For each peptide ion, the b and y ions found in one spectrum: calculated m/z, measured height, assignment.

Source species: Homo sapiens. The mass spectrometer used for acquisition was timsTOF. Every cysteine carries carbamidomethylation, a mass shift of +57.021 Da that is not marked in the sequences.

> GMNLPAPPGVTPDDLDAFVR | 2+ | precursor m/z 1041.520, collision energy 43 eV
303.112[604] = b3;
416.196[479] = b4;
492.293[451] = y4;
513.249[1000] = b5;
584.286[694] = b6;
835.431[764] = y7;
934.482[493] = b10;
1148.558[444] = y10;
1247.609[292] = b13;
1401.701[451] = y13;
1498.754[458] = y14;
1666.844[382] = y16

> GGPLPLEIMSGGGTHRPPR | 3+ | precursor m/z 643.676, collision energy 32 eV
212.103[38] = b3;
325.187[40] = b4;
369.224[43] = y3;
422.240[72] = b5;
439.241[78] = y8++;
467.752[102] = y9++;
511.268[119] = y10++;
535.324[42] = b6;
576.788[110] = y11++;
633.330[240] = y12++;
662.385[35] = y5;
664.366[25] = b7;
697.852[257] = y13++;
754.394[54] = y14++;
780.901[49] = b16++;
802.920[1000] = y15++;
859.462[142] = y16++;
877.475[53] = y8;
907.988[66] = y17++;
908.491[23] = b9;
934.497[59] = y9;
936.499[60] = y18++;
995.523[22] = b10;
1021.529[22] = y10

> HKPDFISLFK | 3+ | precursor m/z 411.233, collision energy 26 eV
294.181[944] = y2;
313.158[907] = b5++;
369.700[776] = b6++;
407.265[542] = y3;
469.758[1000] = b8++;
478.241[822] = b4;
494.297[860] = y4;
543.293[421] = b9++;
607.381[916] = y5;
625.309[318] = b5;
738.393[580] = b6;
754.450[243] = y6;
825.425[393] = b7;
938.509[486] = b8

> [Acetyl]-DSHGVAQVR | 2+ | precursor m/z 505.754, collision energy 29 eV
274.187[117] = y2;
382.136[214] = b3;
402.246[165] = y3;
439.157[276] = b4;
473.283[317] = y4;
538.226[203] = b5;
572.352[173] = y5;
609.263[120] = b6;
629.373[1000] = y6;
737.321[95] = b7;
766.432[156] = y7

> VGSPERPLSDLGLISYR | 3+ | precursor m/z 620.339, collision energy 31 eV
244.129[272] = b3;
269.653[90] = y4++;
313.666[375] = b6++;
326.195[291] = y5++;
338.182[398] = y2;
341.182[216] = b4;
411.248[359] = y7++;
425.214[364] = y3;
538.298[146] = y4;
604.817[168] = b12++;
626.326[221] = b6;
651.382[255] = y5;
661.359[235] = b13++;
695.396[283] = y12++;
708.404[585] = y6;
759.917[168] = y13++;
761.417[210] = b15++;
808.444[1000] = y14++;
821.488[148] = y7;
836.462[134] = b8;
851.960[233] = y15++;
880.471[675] = y16++;
923.495[132] = b9;
936.515[219] = y8;
1023.547[168] = y9;
1038.521[140] = b10;
1136.631[246] = y10;
1151.605[87] = b11;
1208.627[129] = b12;
1233.684[204] = y11

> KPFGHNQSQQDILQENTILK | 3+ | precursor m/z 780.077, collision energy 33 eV
405.206[445] = b7++;
423.240[640] = y7++;
430.245[346] = b4;
448.722[824] = b8++;
474.329[338] = y4;
479.782[268] = y8++;
512.752[544] = b9++;
576.781[320] = b10++;
588.372[496] = y5;
593.838[305] = y10++;
634.294[1000] = b11++;
690.836[849] = b12++;
717.414[140] = y6;
747.378[276] = b13++;
809.405[151] = b7;
811.408[529] = b14++;
845.473[632] = y7;
875.929[287] = b15++;
896.437[353] = b8;
958.557[265] = y8;
983.474[114] = b17++;
1024.496[243] = b9;
1040.016[246] = b18++;
1071.641[268] = y9;
1096.558[423] = b19++;
1105.564[213] = y19++;
1152.554[92] = b10;
1186.668[419] = y10;
1314.726[316] = y11;
1493.750[110] = b13

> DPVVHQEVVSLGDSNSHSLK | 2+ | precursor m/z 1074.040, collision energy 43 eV
685.363[733] = y6;
772.395[392] = y7;
887.422[1000] = y8;
944.443[483] = y9;
1003.521[375] = b9;
1057.527[767] = y10;
1090.553[567] = b10;
1203.637[925] = b11;
1260.658[192] = b12;
1375.685[475] = b13

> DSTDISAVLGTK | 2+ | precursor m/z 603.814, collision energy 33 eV
305.182[305] = y3;
418.266[828] = y4;
419.141[579] = b4;
517.334[300] = y5;
532.225[487] = b5;
588.372[604] = y6;
675.404[462] = y7;
788.488[1000] = y8;
789.362[239] = b8;
903.515[477] = y9;
959.468[213] = b10;
1004.562[335] = y10

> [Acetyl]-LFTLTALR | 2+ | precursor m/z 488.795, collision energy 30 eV
303.170[913] = b2;
359.240[825] = y3;
460.288[466] = y4;
573.372[767] = y5;
674.420[1000] = y6;
821.488[437] = y7

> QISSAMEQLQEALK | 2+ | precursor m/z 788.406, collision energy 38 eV
242.150[596] = b2;
329.182[491] = b3;
331.234[516] = y3;
416.214[665] = b4;
460.277[534] = y4;
487.251[360] = b5;
588.335[1000] = y5;
618.292[360] = b6;
701.419[516] = y6;
747.334[559] = b7;
829.478[571] = y7;
875.393[292] = b8;
958.520[416] = y8;
988.477[174] = b9;
1089.561[478] = y9;
1116.535[428] = b10;
1160.598[385] = y10;
1247.630[348] = y11;
1316.615[360] = b12;
1334.662[584] = y12

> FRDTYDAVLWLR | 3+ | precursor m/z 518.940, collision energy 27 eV
288.203[398] = y2;
294.187[1000] = y4++;
399.674[351] = b6++;
474.282[262] = y3;
518.285[796] = y8++;
520.251[387] = b4;
587.366[293] = y4;
634.309[723] = b10++;
683.315[325] = b5;
686.435[361] = y5;
798.342[340] = b6;
869.379[382] = b7;
968.447[173] = b8